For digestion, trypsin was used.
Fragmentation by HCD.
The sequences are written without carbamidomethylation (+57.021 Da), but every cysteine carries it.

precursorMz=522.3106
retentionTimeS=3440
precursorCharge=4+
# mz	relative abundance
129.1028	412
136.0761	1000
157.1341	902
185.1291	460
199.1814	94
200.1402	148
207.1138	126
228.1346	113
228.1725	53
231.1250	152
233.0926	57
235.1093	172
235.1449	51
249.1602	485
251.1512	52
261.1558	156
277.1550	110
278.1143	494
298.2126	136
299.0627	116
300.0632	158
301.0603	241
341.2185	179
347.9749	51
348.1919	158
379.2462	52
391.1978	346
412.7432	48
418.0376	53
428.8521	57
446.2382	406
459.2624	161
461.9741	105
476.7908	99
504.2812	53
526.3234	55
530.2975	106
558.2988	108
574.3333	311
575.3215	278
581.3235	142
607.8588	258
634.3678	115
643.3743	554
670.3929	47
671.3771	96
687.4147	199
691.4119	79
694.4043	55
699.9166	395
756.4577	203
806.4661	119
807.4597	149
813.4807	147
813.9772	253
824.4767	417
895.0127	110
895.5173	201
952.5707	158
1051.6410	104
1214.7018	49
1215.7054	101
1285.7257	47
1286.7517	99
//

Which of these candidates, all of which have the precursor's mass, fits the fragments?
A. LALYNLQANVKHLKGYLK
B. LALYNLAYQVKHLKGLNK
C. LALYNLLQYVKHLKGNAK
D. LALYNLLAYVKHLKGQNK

(D)

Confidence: firm, 99%
Labelled peaks: 261.1558 is y2; 446.2382 is y4; 574.3333 is y5; 687.4147 is y6; 824.4767 is y7; 412.7432 is y7++; 952.5707 is y8; 476.7908 is y8++; 1051.6410 is y9; 526.3234 is y9++; 1214.7018 is y10; 607.8588 is y10++; 643.3743 is y11++; 699.9166 is y12++; 756.4577 is y13++; 813.4807 is y14++; 895.0127 is y15++; 185.1291 is b2; 298.2126 is b3; 575.3215 is b5; 129.1028 is y1-H2O; 558.2988 is b5-NH3; 670.3929 is b6-H2O; 671.3771 is b6-NH3; 691.4119 is b12-H2O++; 157.1341 is a2; 200.1402 is int NL-CO; 207.1138 is int AY-CO; 228.1346 is int NL; 228.1725 is int VK; 235.1093 is int AY; 249.1602 is int LY-CO; 251.1512 is int HL; 277.1550 is int LY; 278.1143 is int YN; 341.2185 is int NLL; 348.1919 is int ALY; 379.2462 is int KHL; 391.1978 is int LYN; 504.2812 is int LYNL; 136.0761 is immonium Y; 813.9772 is y14++ 13C; 895.5173 is y15++ 13C